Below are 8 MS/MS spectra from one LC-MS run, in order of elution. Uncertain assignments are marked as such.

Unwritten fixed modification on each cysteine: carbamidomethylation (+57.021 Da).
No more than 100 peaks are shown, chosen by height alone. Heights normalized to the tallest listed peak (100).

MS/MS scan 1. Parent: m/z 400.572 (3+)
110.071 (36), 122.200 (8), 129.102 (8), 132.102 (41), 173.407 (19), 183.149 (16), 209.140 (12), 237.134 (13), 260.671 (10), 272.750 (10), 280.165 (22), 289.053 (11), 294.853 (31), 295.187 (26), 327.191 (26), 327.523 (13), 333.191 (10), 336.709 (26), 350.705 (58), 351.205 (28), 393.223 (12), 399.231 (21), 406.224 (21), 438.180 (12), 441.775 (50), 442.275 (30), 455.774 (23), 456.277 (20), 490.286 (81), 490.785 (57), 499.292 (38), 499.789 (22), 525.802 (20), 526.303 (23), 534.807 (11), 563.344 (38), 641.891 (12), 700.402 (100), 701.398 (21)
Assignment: RAHVVHPISAL, very strong, 99%
PTMs: none
Calculated monoisotopic mass: 1198.6935 Da
Intensity explained: 60%
Protein's organism: Ferrimicrobium acidiphilum
Observed mass: 1198.694 Da
Termini: one end was not made by the enzyme
Residues whose order the peaks leave open: R1-V5, P7-I8
What each peak is:
700.402 b6
490.286 b9-18^2+
350.705 b6^2+
490.785 b9-18^2+ 13C
132.102 y1
563.344 b5
499.292 b9^2+
110.071 imm H
351.205 b6^2+ 13C
526.303 b10-18^2+ 13C
455.774 b8^2+
499.789 b9^2+ 13C
525.802 b10-18^2+
456.277 b8^2+ 13C
237.134 internal HV
209.140 internal HV-28
534.807 b10^2+

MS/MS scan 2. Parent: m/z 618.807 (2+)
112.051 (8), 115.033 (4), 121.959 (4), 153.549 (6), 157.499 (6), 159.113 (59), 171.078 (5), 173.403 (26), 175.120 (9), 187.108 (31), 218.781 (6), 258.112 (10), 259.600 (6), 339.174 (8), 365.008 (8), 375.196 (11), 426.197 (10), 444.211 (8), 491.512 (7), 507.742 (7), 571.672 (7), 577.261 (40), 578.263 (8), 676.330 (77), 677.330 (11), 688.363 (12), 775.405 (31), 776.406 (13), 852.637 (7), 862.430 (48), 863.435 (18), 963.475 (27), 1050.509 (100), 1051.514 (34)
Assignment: SVSTSVVSN[+0.9840]AER, strong, 95%
PTMs: deamidation on N9
Calculated monoisotopic mass: 1235.5994 Da
Intensity explained: 78%
Protein's organism: Ferrimicrobium acidiphilum
Observed mass: 1235.599 Da
Residues whose order the peaks leave open: S1-V2, T4-S5, S8-N9, A10-E11
What each peak is:
1050.509 y10
676.330 y6
159.113 a2
862.430 b9
577.261 y5
1051.514 y10 13C
187.108 b2
775.405 y7
963.475 y9
863.435 b9 13C
776.406 y7 13C
677.330 y6 13C
375.196 y3
175.120 y1
578.263 y5 13C
444.211 b5-18

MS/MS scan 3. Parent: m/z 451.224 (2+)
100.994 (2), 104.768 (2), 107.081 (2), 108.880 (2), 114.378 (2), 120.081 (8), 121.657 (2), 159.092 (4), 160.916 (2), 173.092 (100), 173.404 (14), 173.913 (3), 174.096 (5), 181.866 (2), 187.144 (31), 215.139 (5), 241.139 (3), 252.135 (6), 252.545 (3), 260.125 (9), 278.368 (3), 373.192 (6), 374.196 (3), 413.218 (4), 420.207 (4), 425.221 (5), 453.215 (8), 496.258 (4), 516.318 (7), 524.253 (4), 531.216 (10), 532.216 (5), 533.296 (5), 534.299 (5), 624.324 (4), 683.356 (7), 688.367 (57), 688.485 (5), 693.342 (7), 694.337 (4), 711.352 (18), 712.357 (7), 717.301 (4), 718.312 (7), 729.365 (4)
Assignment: QPFPATSPG, very weak, 35% / another sequence or form, moderate, 65%
Observed mass: 900.433 Da
What each peak is:
173.092 y2
711.352 b7-18
260.125 y3
453.215 b4-17
120.081 imm F
712.357 b7-18 13C
373.192 b3
174.096 y2 13C
524.253 b5-17
624.324 b6-18
729.365 b7
413.218 internal PFPA

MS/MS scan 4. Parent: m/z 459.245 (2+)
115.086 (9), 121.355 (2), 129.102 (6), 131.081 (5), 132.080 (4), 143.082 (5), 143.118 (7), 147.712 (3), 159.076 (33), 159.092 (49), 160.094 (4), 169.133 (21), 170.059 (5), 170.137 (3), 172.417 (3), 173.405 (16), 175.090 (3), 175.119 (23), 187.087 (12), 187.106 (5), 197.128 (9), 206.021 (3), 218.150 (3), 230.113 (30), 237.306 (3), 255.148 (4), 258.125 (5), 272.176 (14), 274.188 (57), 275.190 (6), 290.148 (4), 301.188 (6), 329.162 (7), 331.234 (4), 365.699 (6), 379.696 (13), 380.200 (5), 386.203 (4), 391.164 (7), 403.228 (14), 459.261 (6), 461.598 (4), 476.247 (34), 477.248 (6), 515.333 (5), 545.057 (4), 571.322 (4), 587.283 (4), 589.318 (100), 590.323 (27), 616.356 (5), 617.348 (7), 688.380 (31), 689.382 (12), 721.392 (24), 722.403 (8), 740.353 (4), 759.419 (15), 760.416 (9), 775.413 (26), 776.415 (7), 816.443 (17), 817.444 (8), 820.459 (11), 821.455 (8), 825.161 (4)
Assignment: TGAVWLDR, very strong, 99%
PTMs: none
Calculated monoisotopic mass: 916.4767 Da
Intensity explained: 47%
Protein's organism: Ferrimicrobium acidiphilum
Observed mass: 916.475 Da
Termini: one end was not made by the enzyme
Residues whose order the peaks leave open: none
What each peak is:
589.318 y4
159.092 imm W
159.076 b2
688.380 y5
230.113 b3
590.323 y4 13C
175.119 y1
816.443 y7
759.419 y6
403.228 y3
689.382 y5 13C
760.416 y6 13C
817.444 y7 13C
131.081 a2
290.148 y2
160.094 imm W 13C
386.203 y3-17

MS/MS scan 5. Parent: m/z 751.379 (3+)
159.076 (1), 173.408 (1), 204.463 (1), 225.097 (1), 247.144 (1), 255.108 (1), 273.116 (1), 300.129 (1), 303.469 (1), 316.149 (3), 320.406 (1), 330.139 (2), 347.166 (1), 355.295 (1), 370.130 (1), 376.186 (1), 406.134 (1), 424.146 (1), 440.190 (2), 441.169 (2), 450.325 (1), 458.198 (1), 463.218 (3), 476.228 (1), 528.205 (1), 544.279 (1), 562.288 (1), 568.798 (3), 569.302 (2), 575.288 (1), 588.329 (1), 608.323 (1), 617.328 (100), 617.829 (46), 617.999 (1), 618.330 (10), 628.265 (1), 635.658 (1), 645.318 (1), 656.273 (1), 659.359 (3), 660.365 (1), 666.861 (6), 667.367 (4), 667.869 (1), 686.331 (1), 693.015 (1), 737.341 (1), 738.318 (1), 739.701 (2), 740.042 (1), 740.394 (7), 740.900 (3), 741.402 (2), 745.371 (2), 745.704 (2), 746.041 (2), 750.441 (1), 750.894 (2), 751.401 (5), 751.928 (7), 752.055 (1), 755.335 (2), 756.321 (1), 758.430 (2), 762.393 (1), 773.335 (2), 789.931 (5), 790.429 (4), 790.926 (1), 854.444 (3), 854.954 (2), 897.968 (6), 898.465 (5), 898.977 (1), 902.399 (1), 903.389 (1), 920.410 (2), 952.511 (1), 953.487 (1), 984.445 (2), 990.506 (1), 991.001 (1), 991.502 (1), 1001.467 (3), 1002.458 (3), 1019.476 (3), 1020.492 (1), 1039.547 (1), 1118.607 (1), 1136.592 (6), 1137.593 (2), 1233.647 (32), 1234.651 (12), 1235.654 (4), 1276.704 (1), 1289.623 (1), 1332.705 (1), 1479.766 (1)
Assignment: GTNGQSEVFVPPSGHVAGVWAR, very strong, 99%
PTMs: none
Calculated monoisotopic mass: 2251.1134 Da
Intensity explained: 87%
Protein's organism: Ferrimicrobium acidiphilum
Observed mass: 2251.115 Da
Termini: one end was not made by the enzyme
Residues whose order the peaks leave open: G1-T2, G14-H15, G18-R22
What each peak is:
617.328 y12^2+
617.829 y12^2+ 13C
1233.647 y12
1234.651 y12 13C
618.330 y12^2+ 13C2
740.394 y14^2+
897.968 y17^2+
666.861 y13^2+
1136.592 y11
789.931 y15^2+
898.465 y17^2+ 13C
667.367 y13^2+ 13C
1235.654 y12 13C2
790.429 y15^2+ 13C
568.798 y11^2+
740.900 y14^2+ 13C
659.359 y6
1019.476 b10
1002.458 b10-17
463.218 internal SEVF
1001.467 b10-18
316.149 internal SEV
854.444 y16^2+
745.371 p-18^3+
746.041 p-18^3+ 13C2
745.704 p-18^3+ 13C
1137.593 y11 13C
758.430 y7
569.302 y11^2+ 13C
773.335 b8
755.335 b8-18
920.410 b9
741.402 y14^2+ 13C2
441.169 b5-17
440.190 b5-18
330.139 b4
667.869 y13^2+ 13C2
990.506 y19^2+
1332.705 y13
756.321 b8-17
953.487 y18-17^2+
588.329 y5
991.502 y19^2+ 13C2
903.389 b9-17
1039.547 y10
608.323 y12-18^2+
300.129 internal NGQ
991.001 y19^2+ 13C
575.288 internal PPSGHV
790.926 y15^2+ 13C2
660.365 y6 13C
902.399 b9-18
376.186 internal EVF
458.198 b5
247.144 internal VF
476.228 internal PPSGH
1479.766 y14
952.511 y9
528.205 b6-17
273.116 b3
255.108 b3-18
159.076 b2

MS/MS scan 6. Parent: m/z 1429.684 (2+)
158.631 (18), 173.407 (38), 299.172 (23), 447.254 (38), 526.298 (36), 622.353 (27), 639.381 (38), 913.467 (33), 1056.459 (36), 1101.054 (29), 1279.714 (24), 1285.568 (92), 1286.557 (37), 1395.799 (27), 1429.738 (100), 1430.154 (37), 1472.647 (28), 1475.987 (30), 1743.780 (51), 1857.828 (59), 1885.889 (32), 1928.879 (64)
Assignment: ALNLNLQYANGNTSVTQEMDAYASAAK, strong, 90%
PTMs: none
Calculated monoisotopic mass: 2857.3552 Da
Intensity explained: 56%
Protein's organism: Ferrimicrobium acidiphilum
Observed mass: 2857.353 Da
Termini: one end was not made by the enzyme
Residues whose order the peaks leave open: A1-N3, L4-N5, Q7-Y8, G11-V15, T16-Q17, E18-Y22, A23-K27
What each peak is:
1285.568 y12
1928.879 y19
1857.828 y18
1743.780 y17
447.254 y5
639.381 b6
1056.459 y10
526.298 b5
913.467 b8-17
622.353 b6-17
299.172 b3

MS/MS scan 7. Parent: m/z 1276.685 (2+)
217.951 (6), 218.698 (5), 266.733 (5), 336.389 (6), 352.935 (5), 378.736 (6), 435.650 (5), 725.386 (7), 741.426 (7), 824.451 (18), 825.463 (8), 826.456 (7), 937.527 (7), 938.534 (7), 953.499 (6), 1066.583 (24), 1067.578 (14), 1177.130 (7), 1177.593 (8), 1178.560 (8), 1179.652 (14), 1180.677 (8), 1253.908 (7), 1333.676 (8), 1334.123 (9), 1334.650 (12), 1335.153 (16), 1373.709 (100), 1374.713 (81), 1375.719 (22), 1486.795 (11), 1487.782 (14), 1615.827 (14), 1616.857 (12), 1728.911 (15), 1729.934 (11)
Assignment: ISPQVAEVLEIPVGSYEPNQ[+0.9840]LIR, weak, 45% / ISPQVAEVLEIPVGSYEPN[+0.9840]QLIR, weak, 40% / another sequence or form, very weak, 15%
Protein's organism: Ferrimicrobium acidiphilum
Observed mass: 2551.355 Da
What each peak is (best match):
1373.709 y12
1374.713 y12 13C
1066.583 b10
1375.719 y12 13C2
824.451 b8
1728.911 y15
1615.827 y14
1179.652 b11
1067.578 b10 13C
1486.795 y13
1177.593 y10
937.527 b9
741.426 y6
725.386 b7
938.534 b9 13C

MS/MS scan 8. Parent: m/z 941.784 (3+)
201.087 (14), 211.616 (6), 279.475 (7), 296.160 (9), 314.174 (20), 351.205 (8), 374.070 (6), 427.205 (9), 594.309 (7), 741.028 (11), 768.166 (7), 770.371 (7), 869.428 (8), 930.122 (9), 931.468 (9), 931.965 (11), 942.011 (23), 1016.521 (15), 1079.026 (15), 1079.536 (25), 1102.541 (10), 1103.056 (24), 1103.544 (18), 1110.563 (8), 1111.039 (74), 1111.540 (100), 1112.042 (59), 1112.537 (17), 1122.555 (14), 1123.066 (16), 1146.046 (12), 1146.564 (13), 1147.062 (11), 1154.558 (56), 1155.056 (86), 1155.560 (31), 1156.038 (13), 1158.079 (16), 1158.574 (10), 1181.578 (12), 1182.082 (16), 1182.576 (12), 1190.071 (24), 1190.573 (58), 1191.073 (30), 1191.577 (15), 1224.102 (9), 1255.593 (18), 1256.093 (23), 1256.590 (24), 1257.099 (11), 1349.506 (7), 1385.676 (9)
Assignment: EALMASPFDFSELQAN[+0.9840]HILDM[+15.9949]TLGR, weak, 40% / EALMASPFDFSELQ[+0.9840]ANHILDM[+15.9949]TLGR, weak, 40% / another sequence or form, very weak, 20%
Observed mass: 2822.330 Da
What each peak is (best match):
1111.540 y19^2+ 13C
1155.056 y20^2+ 13C
1111.039 y19^2+
1112.042 y19^2+ 13C2
1190.573 y21^2+ 13C
1154.558 y20^2+
1155.560 y20^2+ 13C2
1191.073 y21^2+ 13C2
1256.590 y22^2+ 13C2
1190.071 y21^2+
1256.093 y22^2+ 13C
314.174 b3
1255.593 y22^2+
1112.537 y19^2+ 13C3
1123.066 y20-64^2+ 13C
1158.079 y21-64^2+
1182.082 y21-17^2+ 13C
1191.577 y21^2+ 13C3
1122.555 y20-64^2+
201.087 b2
1181.578 y21-17^2+
1182.576 y21-17^2+ 13C2
1146.046 y20-17^2+
931.965 y16^2+ 13C
1257.099 y22^2+ 13C3
1158.574 y21-64^2+ 13C
1102.541 y19-17^2+
931.468 y16^2+
1385.676 y12
427.205 b4-18
296.160 b3-18

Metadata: Organism(s): Ferrimicrobium acidiphilum DSM 19497. Cells lysed in 1% SDS with sonication, reduced with TCEP, alkylated with iodoacetamide, chloroform-methanol precipitated, trypsin digested, SepPak cleaned, basic reverse phase fractionated into 12 fractions; nano C18 LC on Orbitrap Fusion, DDA HCD. The sample: strain: DSM 19497; material: cells. Digest: trypsin. Acquisition: HCD on Orbitrap Fusion.